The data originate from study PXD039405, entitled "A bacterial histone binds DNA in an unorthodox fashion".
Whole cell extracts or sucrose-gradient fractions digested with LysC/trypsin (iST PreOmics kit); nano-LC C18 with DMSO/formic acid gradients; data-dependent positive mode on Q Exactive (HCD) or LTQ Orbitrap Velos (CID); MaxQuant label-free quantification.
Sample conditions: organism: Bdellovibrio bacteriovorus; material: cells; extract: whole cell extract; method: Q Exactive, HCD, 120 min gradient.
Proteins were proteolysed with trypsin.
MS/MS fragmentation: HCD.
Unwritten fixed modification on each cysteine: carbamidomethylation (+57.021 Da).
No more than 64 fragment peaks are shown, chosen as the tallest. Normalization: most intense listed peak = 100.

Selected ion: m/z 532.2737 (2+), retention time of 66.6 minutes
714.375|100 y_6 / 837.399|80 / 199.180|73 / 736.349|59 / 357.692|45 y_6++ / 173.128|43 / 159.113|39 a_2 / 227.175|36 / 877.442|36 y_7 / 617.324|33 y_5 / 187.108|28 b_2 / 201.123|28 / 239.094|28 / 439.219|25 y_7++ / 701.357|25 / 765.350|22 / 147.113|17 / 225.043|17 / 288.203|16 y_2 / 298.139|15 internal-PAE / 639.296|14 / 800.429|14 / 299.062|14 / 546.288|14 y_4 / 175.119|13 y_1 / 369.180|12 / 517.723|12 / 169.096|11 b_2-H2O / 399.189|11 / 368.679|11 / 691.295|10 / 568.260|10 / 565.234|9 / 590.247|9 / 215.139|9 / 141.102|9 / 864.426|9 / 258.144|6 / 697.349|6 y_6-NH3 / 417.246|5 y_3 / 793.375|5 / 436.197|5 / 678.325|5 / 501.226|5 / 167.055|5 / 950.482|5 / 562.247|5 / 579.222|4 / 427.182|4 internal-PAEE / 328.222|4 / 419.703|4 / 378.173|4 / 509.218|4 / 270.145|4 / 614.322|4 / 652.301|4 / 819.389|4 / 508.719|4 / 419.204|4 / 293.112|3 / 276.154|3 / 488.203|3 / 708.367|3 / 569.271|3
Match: SVYPAEEIR, very strong, 99%
Formula: C47H74N12O16
Calculated mass: 1062.5346 Da
Matched intensity: 36%
Bond coverage: 7 of 8
Protein: Ribosomal protein acetyltransferase (B9G79_12895, A0A1Z3NAB9)
Position in protein: 3-11
Organism: Bdellovibrio bacteriovorus
Precursor neutral mass: 1062.533 Da
Further peaks fit a co-eluting peptide: IITPAEYEK [z=2] - 147.113 (y_1), 227.175 (b_2), 276.154 (y_2), 328.222 (b_3), 568.260 (y_4), 639.296 (y_5), 736.349 (y_6), 837.399 (y_7), 950.482 (y_8)